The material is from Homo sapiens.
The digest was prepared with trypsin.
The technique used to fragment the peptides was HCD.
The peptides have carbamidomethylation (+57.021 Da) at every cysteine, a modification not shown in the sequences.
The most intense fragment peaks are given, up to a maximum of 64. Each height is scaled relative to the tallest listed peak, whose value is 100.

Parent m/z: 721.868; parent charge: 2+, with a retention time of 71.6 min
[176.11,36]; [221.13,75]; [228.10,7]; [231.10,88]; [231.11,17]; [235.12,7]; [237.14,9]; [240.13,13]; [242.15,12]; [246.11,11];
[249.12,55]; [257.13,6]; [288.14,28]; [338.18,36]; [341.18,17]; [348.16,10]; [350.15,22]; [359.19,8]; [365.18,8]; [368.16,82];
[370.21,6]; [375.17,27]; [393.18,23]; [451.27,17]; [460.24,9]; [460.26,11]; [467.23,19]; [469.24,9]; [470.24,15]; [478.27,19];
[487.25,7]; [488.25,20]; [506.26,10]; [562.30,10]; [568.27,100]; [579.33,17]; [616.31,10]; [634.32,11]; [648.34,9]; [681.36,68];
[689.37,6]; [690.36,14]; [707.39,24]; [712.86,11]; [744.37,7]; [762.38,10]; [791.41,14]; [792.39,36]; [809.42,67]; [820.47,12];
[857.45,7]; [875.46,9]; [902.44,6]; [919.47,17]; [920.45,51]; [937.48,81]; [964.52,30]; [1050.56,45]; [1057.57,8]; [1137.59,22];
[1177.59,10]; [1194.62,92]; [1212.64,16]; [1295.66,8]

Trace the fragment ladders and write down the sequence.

With m/z 721.868 and charge 2+, the precursor has a neutral mass of 1441.721 Da.

y ladder, read from the C-terminal end, beginning with water plus a proton (19.018):
y2 231.10: +212.08 = possibly D + P (order not shown)
y3 368.16: +137.06 = H
y4 467.23: +99.07 = V
y5 568.27: +101.04 = T
y6 681.36: +113.09 = L/I
y7 809.42: +128.06 = Q
y8 937.48: +128.06 = Q
y9 1050.56: +113.08 = L/I
y10 1137.59: +87.03 = S
y11 1194.62: +57.03 = G
y12 1295.66: +101.04 = T
Delta (MH+ - last y): 147.07 = F

With a proton (1.007) as the starting point, the b ladder from the N-terminus reads:
b2 249.12: +248.11 = possibly F + T (order not shown)
b4 393.18: +144.06 = possibly G + S (order not shown)
b5 506.26: +113.08 = L/I
b6 634.32: +128.06 = Q
b7 762.38: +128.06 = Q
b8 875.46: +113.08 = L/I
b? 1212.64: +337.18 = an unresolved gap
Spacing between the final b ion and MH+ minus water: 212.08 = possibly D + P (order not shown)

Combined: FTGSLQQLTVH[gap 212.08]. These steps give only the mass of each gap. Any L could be I.

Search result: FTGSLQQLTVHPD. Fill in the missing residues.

Gap 212.08 -> PD (212.080)
Its calculated mass is 1441.720 Da, and the precursor gives 1441.721.

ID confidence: 99%
Peak identities:
- 221.13: a2
- 228.10: int. TGS-H2O
- 231.10: y2
- 231.11: b2-H2O
- 235.12: int. HP
- 237.14: int. VH
- 242.15: int. LQ
- 246.11: int. TGS
- 249.12: b2
- 257.13: int. QQ
- 288.14: b3-H2O
- 338.18: int. TVH
- 341.18: y6(2+)
- 350.15: y3-H2O
- 359.19: int. TGSL
- 365.18: a4
- 368.16: y3
- 370.21: int. LQQ
- 375.17: b4-H2O
- 393.18: b4
- 451.27: int. LTVH
- 460.24: y8-H2O(2+)
- 467.23: y4
- 469.24: y8(2+)
- 478.27: a5
- 488.25: b5-H2O
- 506.26: b5
- 568.27: y5
- 616.31: b6-H2O
- 634.32: b6
- 648.34: y12(2+)
- 681.36: y6
- 712.86: p-H2O(2+)
- 744.37: b7-H2O
- 762.38: b7
- 791.41: y7-H2O
- 792.39: y7-NH3
- 809.42: y7
- 857.45: b8-H2O
- 875.46: b8
- 919.47: y8-H2O
- 920.45: y8-NH3
- 937.48: y8
- 1050.56: y9
- 1057.57: b10-H2O
- 1137.59: y10
- 1177.59: y11-NH3
- 1194.62: y11
- 1212.64: b11
- 1295.66: y12